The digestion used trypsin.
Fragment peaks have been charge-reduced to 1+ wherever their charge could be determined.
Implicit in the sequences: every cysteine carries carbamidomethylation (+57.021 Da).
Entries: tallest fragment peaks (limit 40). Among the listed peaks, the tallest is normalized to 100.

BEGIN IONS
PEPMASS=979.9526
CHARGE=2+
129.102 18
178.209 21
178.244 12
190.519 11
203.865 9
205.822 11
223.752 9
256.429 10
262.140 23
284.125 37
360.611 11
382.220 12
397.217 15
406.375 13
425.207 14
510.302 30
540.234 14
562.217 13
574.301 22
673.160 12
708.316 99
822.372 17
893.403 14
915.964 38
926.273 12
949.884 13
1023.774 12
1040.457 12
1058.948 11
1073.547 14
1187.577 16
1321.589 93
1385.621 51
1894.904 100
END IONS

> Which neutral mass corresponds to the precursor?
That works out to 1957.891 Da: (m/z − 1.00728) × 2.

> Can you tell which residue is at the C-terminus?
Residue: lysine (K).

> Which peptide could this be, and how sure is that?
KQGM(+15.99)LPM(+15.99)TFANPADYDK (99%)

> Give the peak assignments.
708.316 = y6, 1385.621 = y12, 284.125 = internal-PAD, 510.302 = b5-CH4SO, 262.140 = y2, 574.301 = b5, 129.102 = y1-H2O, 822.372 = y7, 425.207 = y3, 540.234 = y4, 1073.547 = b10-CH4SO, 893.403 = y8, 562.217 = internal-PADYD, 1040.457 = y9

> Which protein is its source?
Aconitate hydratase, mitochondrial (LOC113494725, A0A7E5VL02, Trichoplusia ni), residues 707 to 723.